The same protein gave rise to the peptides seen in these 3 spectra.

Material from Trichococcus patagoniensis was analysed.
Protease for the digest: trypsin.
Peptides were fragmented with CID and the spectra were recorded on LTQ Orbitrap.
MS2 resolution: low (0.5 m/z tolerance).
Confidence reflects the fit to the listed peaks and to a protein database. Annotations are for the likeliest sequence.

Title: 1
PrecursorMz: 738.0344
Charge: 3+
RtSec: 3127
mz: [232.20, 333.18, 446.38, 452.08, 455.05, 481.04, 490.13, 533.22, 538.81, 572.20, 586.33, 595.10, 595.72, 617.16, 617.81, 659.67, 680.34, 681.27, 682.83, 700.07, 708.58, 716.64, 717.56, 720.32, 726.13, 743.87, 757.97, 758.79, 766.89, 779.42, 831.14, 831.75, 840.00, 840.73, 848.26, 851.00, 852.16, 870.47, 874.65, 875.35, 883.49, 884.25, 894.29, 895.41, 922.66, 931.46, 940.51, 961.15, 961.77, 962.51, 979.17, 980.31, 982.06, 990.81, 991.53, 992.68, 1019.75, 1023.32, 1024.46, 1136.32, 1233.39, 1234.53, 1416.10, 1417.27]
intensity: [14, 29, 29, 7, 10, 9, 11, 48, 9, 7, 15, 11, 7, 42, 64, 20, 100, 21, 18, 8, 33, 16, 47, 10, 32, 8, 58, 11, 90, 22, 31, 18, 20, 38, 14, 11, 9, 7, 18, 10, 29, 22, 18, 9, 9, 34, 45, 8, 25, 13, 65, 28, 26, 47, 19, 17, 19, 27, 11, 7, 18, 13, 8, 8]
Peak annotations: {"232.20": "y2 +GR", "333.18": "y3 +T", "446.38": "y4 +I", "533.22": "y5 +S", "680.34": "y6 +F", "779.42": "y7 +V", "894.29": "y8 +D", "1023.32": "y9 +E", "1136.32": "y10 +I", "617.81": "y11 2+ +P", "682.83": "y12 2+ +M", "870.47": "y15 2+ +PFM", "848.26": "b7", "979.17": "b8 +M", "490.13": "b8 2+", "538.81": "b9 2+ +P", "595.10": "b10 2+ +I", "659.67": "b11 2+ +E", "717.56": "b12 2+ +D", "766.89": "b13 2+ +V", "840.73": "b14 2+ +F", "940.51": "b16 2+ +SI", "990.81": "b17 2+ +T", "1019.75": "b18 2+ +G", "586.33": "b10-H2O 2+", "708.58": "b12-H2O 2+", "757.97": "b13-H2O 2+", "931.46": "b16-H2O 2+", "982.06": "b17-H2O 2+", "681.27": "y6 isotope", "895.41": "y8 isotope", "980.31": "b8 isotope", "1024.46": "y9 isotope"}
Peptide matches:
#1 QTDKPFMMPIEDVFSITGR	99%

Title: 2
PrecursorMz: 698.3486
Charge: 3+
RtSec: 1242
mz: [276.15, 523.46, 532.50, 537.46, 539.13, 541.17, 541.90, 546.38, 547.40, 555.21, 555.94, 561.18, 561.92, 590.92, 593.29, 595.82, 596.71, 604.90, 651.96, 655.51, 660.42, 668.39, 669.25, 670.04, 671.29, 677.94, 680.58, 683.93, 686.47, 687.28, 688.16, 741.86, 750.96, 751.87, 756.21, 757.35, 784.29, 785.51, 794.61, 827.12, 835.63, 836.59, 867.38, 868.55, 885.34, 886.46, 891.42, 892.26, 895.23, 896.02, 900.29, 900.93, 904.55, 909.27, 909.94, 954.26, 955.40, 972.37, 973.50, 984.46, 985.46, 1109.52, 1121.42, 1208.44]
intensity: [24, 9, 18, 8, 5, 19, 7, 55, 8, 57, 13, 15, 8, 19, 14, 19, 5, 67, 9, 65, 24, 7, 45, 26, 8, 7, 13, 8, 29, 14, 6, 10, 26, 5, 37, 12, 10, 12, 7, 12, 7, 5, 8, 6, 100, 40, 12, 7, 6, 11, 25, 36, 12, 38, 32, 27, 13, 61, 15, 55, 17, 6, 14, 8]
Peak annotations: {"276.15": "y2 +TR", "593.29": "y5 +STE", "756.21": "y6 +Y", "984.46": "y8 +VE", "1121.42": "y9 +H", "561.18": "y9 2+", "904.55": "y16 2+", "784.29": "b7", "972.37": "b9 +TS", "1109.52": "b10 +H", "555.21": "b10 2+", "669.25": "b12 2+ +VE", "750.96": "b13 2+ +Y", "794.61": "b14 2+ +S", "909.27": "b16 2+ +TE", "895.23": "y16-H2O 2+", "539.13": "b5-H2O", "660.42": "b12-H2O 2+", "741.86": "b13-H2O 2+", "785.51": "b14-H2O 2+", "900.29": "b16-H2O 2+", "546.38": "b10-H2O 2+ or y14 3+", "595.82": "b11-H2O 2+ or y10-H2O 2+", "604.90": "y10 2+ or b11 2+", "655.51": "y11 2+ or y17 3+", "885.34": "y7 or b8", "1208.44": "y10 or b11", "757.35": "y6 isotope", "973.50": "b9 isotope", "985.46": "y8 isotope"}
Peptide matches:
#1 ERGITINTSHVEYSTETR	99%

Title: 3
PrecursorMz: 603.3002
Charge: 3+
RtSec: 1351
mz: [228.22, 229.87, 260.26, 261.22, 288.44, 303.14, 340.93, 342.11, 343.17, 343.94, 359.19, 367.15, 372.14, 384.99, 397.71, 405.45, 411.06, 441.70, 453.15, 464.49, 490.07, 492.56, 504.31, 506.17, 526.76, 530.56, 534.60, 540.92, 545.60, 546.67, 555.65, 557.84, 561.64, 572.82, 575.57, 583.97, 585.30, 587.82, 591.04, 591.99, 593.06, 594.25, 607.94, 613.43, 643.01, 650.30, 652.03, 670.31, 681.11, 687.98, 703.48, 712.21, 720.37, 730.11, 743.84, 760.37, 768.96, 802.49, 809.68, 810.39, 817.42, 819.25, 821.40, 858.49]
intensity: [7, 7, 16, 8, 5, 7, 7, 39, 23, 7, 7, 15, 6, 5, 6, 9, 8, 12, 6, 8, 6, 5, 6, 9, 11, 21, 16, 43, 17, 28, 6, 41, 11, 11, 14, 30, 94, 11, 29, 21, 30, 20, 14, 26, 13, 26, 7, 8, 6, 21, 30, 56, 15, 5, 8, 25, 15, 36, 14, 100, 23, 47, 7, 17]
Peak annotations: {"506.17": "y4", "593.06": "y5 +S", "561.64": "y9 2+", "712.21": "y12 2+ +NTS", "768.96": "y13 2+ +I", "819.25": "y14 2+ +T", "526.76": "b10 2+", "652.03": "b12 2+ +YS", "817.42": "b15 2+ +TET", "367.15": "b4-H2O", "670.31": "b7-NH3", "643.01": "b12-H2O 2+"}
Peptide matches:
#1 GITINTSHVEYSTETR	99%

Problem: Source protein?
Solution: Elongation factor Tu (tuf, A0A2T5IP87).

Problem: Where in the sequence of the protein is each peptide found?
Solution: ERGITINTSHVEYSTETR (58-75), GITINTSHVEYSTETR (60-75), QTDKPFMMPIEDVFSITGR (206-224).

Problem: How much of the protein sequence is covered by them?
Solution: Covered residues: 37/395 (9%).